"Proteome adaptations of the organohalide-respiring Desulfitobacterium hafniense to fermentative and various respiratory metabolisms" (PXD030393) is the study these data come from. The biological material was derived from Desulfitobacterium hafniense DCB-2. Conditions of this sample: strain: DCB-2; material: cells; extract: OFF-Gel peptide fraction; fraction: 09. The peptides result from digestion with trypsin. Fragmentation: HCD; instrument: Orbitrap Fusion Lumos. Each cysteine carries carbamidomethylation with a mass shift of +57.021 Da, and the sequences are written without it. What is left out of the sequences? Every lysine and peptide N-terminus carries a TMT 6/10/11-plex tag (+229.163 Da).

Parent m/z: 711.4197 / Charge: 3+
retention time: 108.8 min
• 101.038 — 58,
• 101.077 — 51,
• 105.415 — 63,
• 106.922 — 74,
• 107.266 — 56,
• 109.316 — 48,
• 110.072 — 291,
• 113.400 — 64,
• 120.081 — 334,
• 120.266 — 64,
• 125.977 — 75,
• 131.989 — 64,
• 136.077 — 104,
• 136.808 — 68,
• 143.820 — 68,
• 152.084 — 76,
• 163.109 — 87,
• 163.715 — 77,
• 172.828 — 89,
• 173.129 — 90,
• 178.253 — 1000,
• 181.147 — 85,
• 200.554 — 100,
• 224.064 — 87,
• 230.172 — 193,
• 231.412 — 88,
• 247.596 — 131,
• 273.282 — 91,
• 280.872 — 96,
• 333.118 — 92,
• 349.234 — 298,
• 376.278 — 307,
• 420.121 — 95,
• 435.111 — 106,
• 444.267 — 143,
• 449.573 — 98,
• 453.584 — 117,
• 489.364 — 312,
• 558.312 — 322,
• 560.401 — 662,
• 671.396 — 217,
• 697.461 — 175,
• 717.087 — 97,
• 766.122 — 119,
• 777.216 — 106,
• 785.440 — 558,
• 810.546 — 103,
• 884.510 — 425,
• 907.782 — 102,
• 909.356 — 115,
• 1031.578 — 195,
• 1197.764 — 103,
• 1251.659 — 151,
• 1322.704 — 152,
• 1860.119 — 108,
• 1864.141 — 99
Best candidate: VDNINVFYGAIHAIK
Est. probability: 0.99
Elemental formula: C94[13C]8H160N22[15N]2O25 | Calculated monoisotopic mass: 2131.2196 Da | Intensity explained: 54% | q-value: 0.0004 | Order not fixed by the main ion series: V1-D2, Y8-G9
Annotation: 110.072 immonium H | 120.081 immonium F | 136.077 immonium Y | 230.172 cleaved tag | 349.234 y4++ | 376.278 y1 | 444.267 b2 | 489.364 y2 | 558.312 b3 | 560.401 y3 | 671.396 b4 | 697.461 y4 | 785.440 b5 | 810.546 y5 | 884.510 b6 | 1031.578 b7 | 1251.659 b9 | 1322.704 b10